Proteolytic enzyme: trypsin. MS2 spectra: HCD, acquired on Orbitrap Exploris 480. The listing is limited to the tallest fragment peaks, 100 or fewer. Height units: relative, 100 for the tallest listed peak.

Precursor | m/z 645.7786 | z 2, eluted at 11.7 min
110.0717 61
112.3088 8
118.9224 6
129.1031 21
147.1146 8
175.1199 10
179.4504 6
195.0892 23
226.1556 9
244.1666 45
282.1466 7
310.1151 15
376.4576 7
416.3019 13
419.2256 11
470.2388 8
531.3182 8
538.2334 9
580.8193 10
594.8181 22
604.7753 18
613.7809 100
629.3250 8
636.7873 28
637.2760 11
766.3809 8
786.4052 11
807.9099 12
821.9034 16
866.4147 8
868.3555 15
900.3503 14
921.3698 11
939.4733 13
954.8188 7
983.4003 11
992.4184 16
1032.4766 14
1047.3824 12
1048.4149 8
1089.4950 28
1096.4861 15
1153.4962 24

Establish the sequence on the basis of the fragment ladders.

In neutral form, the 2+ precursor at m/z 645.7786 has a mass of 1289.543 Da.

From a start of water plus a proton (19.018), the y ions read from the C-terminal end:
y1 147.1146: +128.0968 = K
y2 244.1666: +97.0520 = P
y? 868.3555: +624.1889 = residues left unassigned
y? 1096.4861: +228.1306 = possibly D + L/I, or E + V (order not shown)
y? 1153.4962: +57.0101 = G
Beyond the last y ion, up to the whole peptide (MH+): 137.05 = H

b ladder (N-terminus first), start = proton (1.007):
b2 195.0892: +194.0819 = possibly G + H (order not shown)
b3 310.1151: +115.0259 = D
b5 538.2334: +228.1183 = possibly D + L/I, or E + V (order not shown)
b? 900.3503: +362.1169 = residues left unassigned
b? 1047.3824: +147.0321 = M(+15.99)
Mass difference, last b ion to MH+ minus H2O: 225.16 = possibly K + P (order not shown)

Given the precursor mass, the b ion at 310.1151 and the y ion at 868.3555 break bonds that are 113.09 apart: L/I
Given the precursor mass, the b ion at 538.2334 and the y ion at 868.3555 break bonds that are 115.03 apart: D

The steps fix HGDLD[gap 362.1169]M(+15.99)PK, where a mass stands for residues that they leave open. Mass does not tell L from I, so L stands for either.

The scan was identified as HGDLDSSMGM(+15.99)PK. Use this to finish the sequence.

SSMG weighs 362.126, for the gap of 362.1169.
Its calculated mass is 1289.538 Da, and the precursor gives 1289.543.

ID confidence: very likely
Alternatives: HGDLDSSM(+15.99)GMPK (long shot)
Peaks accounted for, taking the likeliest candidate:
imm H	110.07
y1-H2O	129.10
y1	147.11
b2	195.09
y2-H2O	226.16
y2	244.17
b3	310.12
b5	538.23
parent-CH4SO++	613.78
parent-H2O++	636.79
parent-NH3++	637.28
y8	868.36
b9	900.35
b10-CH4SO	983.40
y10-CH4SO	1032.48
b10	1047.38
y11-CH4SO	1089.50
y10	1096.49
y11	1153.50